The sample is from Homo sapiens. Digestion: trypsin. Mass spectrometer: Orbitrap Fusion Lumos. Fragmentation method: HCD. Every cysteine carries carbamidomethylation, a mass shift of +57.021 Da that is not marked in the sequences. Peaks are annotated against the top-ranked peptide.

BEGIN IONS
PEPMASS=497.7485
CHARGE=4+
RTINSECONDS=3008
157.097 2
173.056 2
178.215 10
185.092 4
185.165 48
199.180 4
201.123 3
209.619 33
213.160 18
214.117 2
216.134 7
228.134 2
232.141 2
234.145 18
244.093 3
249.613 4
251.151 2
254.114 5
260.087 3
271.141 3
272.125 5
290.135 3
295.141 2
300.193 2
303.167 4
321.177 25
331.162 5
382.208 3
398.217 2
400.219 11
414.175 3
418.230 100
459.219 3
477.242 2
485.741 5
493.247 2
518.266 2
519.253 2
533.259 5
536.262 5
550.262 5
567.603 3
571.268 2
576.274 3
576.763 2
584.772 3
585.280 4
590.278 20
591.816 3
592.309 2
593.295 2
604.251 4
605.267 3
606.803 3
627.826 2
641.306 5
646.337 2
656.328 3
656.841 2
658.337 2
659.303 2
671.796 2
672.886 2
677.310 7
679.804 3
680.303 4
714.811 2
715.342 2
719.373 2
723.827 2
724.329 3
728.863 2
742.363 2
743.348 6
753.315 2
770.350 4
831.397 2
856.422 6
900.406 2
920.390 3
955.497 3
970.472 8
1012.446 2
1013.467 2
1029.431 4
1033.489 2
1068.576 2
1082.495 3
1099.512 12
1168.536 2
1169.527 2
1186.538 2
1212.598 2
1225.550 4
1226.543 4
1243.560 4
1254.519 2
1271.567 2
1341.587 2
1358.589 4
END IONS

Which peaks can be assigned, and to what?
234.145 = y2+, 321.177 = y3+, 418.230 = y4+, 209.619 = y4++, 533.259 = y5+, 590.278 = y6+, 677.310 = y7+, 920.390 = y9+, 1033.489 = y10+, 659.303 = y12++, 723.827 = y13++, 213.160 = b2+, 300.193 = b3+, 955.497 = b7+, 1068.576 = b8+, 591.816 = b9++, 216.134 = y2-H2O+, 303.167 = y3-H2O+, 400.219 = y4-H2O+, 576.763 = y11-H2O++, 185.165 = a2+, 493.247 = precursor-H2O++++, 157.097 = int(PS-CO), 173.056 = int(GD), 185.092 = int(PS), 201.123 = int(LS), 228.134 = int(LN), 244.093 = int(NE), 251.151 = int(HL), 254.114 = int(PSS-H2O), 260.087 = int(SGD), 272.125 = int(PSS), 398.217 = int(FHL), 414.175 = int(EFH), 459.219 = int(SK[+114.0429]E), 519.253 = int(K[+114.0429]EF), 724.329 = y13++ 13C

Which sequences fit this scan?
VLSK[+114.0429]EFHLNESGDPSSK
Confidence in the match: almost certain, 99%
Runners-up: none

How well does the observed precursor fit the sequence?
theoretical_mz=497.7484; error=+0.1 ppm.

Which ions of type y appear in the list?
y2, y3, y4, y5, y6, y7, y9, y10, y12 and y13.